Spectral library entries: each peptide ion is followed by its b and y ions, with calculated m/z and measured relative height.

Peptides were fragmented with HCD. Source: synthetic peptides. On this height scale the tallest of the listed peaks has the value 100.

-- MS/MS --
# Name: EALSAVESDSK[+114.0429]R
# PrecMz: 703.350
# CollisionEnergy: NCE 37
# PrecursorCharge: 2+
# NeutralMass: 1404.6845
Mass, RelativeIntensity, ion
175.119, 17, y1
201.087, 56, b2
314.171, 7, b3
401.203, 3, b4
417.257, 5, y2
472.240, 3, b5
504.289, 54, y3
619.316, 11, y4
706.348, 58, y5
835.390, 100, y6
934.459, 80, y7
1005.496, 53, y8
1092.528, 75, y9
1205.612, 9, y10

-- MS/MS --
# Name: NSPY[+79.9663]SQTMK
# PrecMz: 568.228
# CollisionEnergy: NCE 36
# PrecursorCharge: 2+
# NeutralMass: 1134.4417
Mass, RelativeIntensity, ion
147.113, 29, y1
202.082, 13, b2
278.153, 13, y2
299.135, 3, b3
379.201, 12, y3
467.691, 100, y7 2+
507.260, 4, y4
511.207, 7, y8 2+
542.165, 2, b4
594.292, 23, y5
837.321, 29, y6
934.374, 49, y7

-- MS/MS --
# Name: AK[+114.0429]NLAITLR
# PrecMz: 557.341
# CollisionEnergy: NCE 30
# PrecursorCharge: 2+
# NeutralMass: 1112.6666
Mass, RelativeIntensity, ion
175.119, 13, y1
288.203, 4, y2
314.182, 16, b2
389.251, 22, y3
428.225, 9, b3
502.335, 18, y4
521.822, 13, y8 2+
541.309, 7, b4
573.372, 42, y5
612.346, 4, b5
686.456, 22, y6
725.430, 3, b6
800.499, 100, y7

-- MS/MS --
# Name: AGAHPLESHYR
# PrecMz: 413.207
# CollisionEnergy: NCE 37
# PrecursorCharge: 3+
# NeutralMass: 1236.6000
Mass, RelativeIntensity, ion
129.066, 21, b2
175.119, 65, y1
238.124, 35, y3 2+
281.640, 8, y4 2+
337.162, 21, b4
338.182, 69, y2
451.230, 21, y7 2+
475.241, 35, y3
547.299, 7, b6
562.273, 68, y4
691.316, 68, y5
804.400, 56, y6
901.453, 100, y7

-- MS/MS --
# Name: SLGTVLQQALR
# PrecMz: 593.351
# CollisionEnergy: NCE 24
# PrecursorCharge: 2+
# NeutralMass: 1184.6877
Mass, RelativeIntensity, ion
175.119, 15, y1
201.123, 43, b2
258.145, 15, b3
288.203, 12, y2
359.193, 20, b4
359.240, 14, y3
364.724, 3, y6 2+
414.259, 5, y7 2+
458.261, 14, b5
464.782, 6, y8 2+
487.299, 24, y4
493.293, 25, y9 2+
549.835, 5, y10 2+
571.345, 7, b6
615.357, 51, y5
699.404, 3, b7
728.441, 100, y6
827.510, 43, y7
898.499, 4, b9
928.557, 11, y8
985.579, 81, y9
1011.583, 3, b10

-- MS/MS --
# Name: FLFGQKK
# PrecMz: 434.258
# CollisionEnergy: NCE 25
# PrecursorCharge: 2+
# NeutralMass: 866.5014
Mass, RelativeIntensity, ion
147.113, 3, y1
261.160, 26, b2
275.208, 3, y2
304.182, 9, y5 2+
360.724, 10, y6 2+
408.228, 1, b3
460.288, 15, y4
607.356, 100, y5
720.440, 13, y6

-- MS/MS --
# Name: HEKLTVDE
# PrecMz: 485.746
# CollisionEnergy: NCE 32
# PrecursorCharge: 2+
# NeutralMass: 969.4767
Mass, RelativeIntensity, ion
148.060, 57, y1
263.087, 100, y2
267.109, 55, b2
395.204, 17, b3
412.219, 75, b7 2+
508.288, 17, b4
609.336, 34, b5
704.383, 19, y6
708.404, 21, b6
833.425, 21, y7

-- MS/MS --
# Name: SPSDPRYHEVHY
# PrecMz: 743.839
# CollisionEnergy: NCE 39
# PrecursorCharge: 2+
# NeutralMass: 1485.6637
Mass, RelativeIntensity, ion
182.081, 3, y1
185.092, 18, b2
272.124, 5, b3
319.140, 100, y2
387.151, 14, b4
418.208, 8, y3
470.717, 14, b8 2+
535.239, 19, b9 2+
547.251, 2, y4
550.767, 13, y8 2+
584.773, 3, b10 2+
640.305, 6, b6
803.368, 4, b7
847.373, 2, y6
940.427, 8, b8
1069.470, 32, b9
1100.527, 18, y8
1168.538, 8, b10

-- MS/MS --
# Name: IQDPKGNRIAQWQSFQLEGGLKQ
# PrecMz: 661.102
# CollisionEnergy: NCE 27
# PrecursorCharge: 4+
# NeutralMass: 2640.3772
Mass, RelativeIntensity, ion
147.076, 100, y1
242.150, 18, b2
275.171, 31, y2
316.174, 3, y6 2+
357.177, 27, b3
372.716, 10, y7 2+
388.255, 4, y3
436.745, 8, y8 2+
445.277, 12, y4
502.298, 91, y5
512.607, 18, b13 3+
541.618, 18, b14 3+
547.309, 4, b10 2+
590.641, 8, b15 3+
611.339, 23, b11 2+
631.341, 75, y6
633.327, 14, b16 3+
671.022, 16, b17 3+
704.378, 22, b12 2+
744.425, 71, y7
762.410, 6, y20 3+
768.408, 45, b13 2+
811.924, 82, b14 2+
832.443, 4, b22 3+
843.438, 6, y22 3+
866.954, 92, y15 2+
872.484, 19, y8
885.458, 48, b15 2+
949.487, 69, b16 2+
1006.029, 13, b17 2+
1019.552, 5, y9
1106.584, 5, y10
1127.572, 6, b20 2+
1184.114, 6, b21 2+

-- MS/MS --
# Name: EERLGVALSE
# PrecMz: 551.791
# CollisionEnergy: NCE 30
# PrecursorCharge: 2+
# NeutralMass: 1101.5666
Mass, RelativeIntensity, ion
148.060, 36, y1
235.092, 100, y2
342.687, 1, b6 2+
348.177, 6, y3
378.206, 8, b7 2+
415.194, 3, b3
419.214, 2, y4
434.748, 3, b8 2+
478.264, 5, b9 2+
528.278, 2, b4
585.299, 3, b5
684.367, 19, b6
755.405, 56, b7
844.489, 2, y8
868.489, 61, b8
955.521, 14, b9

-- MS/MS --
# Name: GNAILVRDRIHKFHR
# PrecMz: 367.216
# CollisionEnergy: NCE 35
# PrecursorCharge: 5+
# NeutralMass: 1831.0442
Mass, RelativeIntensity, ion
156.593, 9, y2 2+
172.072, 16, b2
175.119, 84, y1
230.127, 7, y3 2+
243.109, 4, b3
294.174, 11, y4 2+
312.178, 50, y2
331.867, 2, y7 3+
362.704, 6, y5 2+
370.224, 22, b10 3+
419.246, 2, y6 2+
420.240, 2, b8 2+
422.243, 3, y9 3+
455.265, 19, y10 3+
459.246, 61, y3
492.960, 100, y11 3+
497.296, 9, y7 2+
530.655, 26, y12 3+
554.334, 3, y13 3+
554.810, 5, y8 2+
587.341, 18, y4
623.362, 6, b11 2+
724.400, 4, y5
837.484, 3, y6